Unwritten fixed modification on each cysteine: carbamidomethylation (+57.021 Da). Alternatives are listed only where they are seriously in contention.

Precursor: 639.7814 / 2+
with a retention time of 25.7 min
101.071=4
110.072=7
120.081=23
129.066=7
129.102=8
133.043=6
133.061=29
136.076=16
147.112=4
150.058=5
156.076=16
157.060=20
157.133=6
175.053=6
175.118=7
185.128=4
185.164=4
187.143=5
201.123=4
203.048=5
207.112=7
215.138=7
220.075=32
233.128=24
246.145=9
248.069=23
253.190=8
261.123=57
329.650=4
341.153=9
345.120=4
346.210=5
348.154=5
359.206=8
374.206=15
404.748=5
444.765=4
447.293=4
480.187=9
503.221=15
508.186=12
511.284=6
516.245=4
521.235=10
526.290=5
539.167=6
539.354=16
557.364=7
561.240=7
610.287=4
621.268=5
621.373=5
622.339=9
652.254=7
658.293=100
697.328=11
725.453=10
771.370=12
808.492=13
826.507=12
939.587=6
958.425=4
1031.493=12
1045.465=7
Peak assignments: y1 +H (156.08); y3 +GQ (341.15); y5 +GY (561.24); y6 +P (658.29); y6++ (329.65); y7 +I (771.37); y9 +PY (1031.49); y9++ (516.25); b2 +CS (248.07); b3 +P (345.12); b4 +Y (508.19); b5 +I (621.27); a1 (133.04); a2 (220.08); a4 (480.19); internal SPY (348.15); internal PYI (374.21); internal PGYGQ (503.22); Imm-Q (101.07); Imm-H (110.07); Imm-Y (136.08)
Matches:
1. CSPYIPGYGQH (0.99)
Modified residues: only the fixed ones
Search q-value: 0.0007
Neutral mass: 1277.548 Da
Residues whose order the peaks leave open: C1-S2, G7-Y8, G9-Q10

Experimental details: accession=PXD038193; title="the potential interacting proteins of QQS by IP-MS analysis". This sample is of Arabidopsis thaliana origin. Sample details: material: anthers; time: flower stage 12-15; genotype: wild type; extract: anti-GFP immunoprecipitation. Enzyme used for proteolysis: trypsin. Setup: LTQ, HCD.